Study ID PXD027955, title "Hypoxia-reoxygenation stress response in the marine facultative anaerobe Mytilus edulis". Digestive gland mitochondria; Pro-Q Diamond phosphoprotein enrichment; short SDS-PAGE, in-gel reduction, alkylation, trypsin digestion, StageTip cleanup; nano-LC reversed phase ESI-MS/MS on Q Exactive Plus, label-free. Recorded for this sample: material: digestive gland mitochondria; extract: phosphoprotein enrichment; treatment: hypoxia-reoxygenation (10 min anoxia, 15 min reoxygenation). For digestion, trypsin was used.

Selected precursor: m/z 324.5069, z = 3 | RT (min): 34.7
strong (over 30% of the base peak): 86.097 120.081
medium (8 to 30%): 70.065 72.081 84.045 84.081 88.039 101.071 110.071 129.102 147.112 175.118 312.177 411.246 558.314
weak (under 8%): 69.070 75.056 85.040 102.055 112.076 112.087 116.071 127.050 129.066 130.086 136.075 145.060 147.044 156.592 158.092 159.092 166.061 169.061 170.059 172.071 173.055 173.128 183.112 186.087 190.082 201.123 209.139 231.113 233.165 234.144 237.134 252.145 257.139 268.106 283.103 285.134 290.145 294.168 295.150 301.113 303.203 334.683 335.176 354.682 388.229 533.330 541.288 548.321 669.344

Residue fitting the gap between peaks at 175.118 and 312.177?
The gap equals 137.059 and corresponds to histidine (H), which has a residue mass of 137.059.

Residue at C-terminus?
R = arginine.

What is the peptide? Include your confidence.
1. LDGQFVHR (high)

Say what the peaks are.
imm(V) at 72.081, imm(Q-NH3) at 84.045, imm(L/I) at 86.097, imm(D) at 88.039, imm(Q) at 101.071, imm(H) at 110.071, imm(R-NH3) at 112.087, imm(F) at 120.081, int DG-CO at 145.060, y2²⁺ at 156.592, y1-NH3 at 158.092, int DG at 173.055, y1 at 175.118, int GQ at 186.087, a2 at 201.123, int VH-CO at 209.139, int VH at 237.134, y2-H2O at 294.168, y2-NH3 at 295.150, int DGQ at 301.113, y2 at 312.177, y5-NH3²⁺ at 335.176, y3 at 411.246, y4-NH3 at 541.288, y4 at 558.314, y5-NH3 at 669.344

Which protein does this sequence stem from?
RP-L27 (MEDL_9869, A0A8S3QHF5), residues 67 to 74.

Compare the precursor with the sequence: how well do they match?
The calculated m/z comes out at 324.5068, for an error of +0.4 ppm.

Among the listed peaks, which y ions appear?
y1, y2, y3 and y4.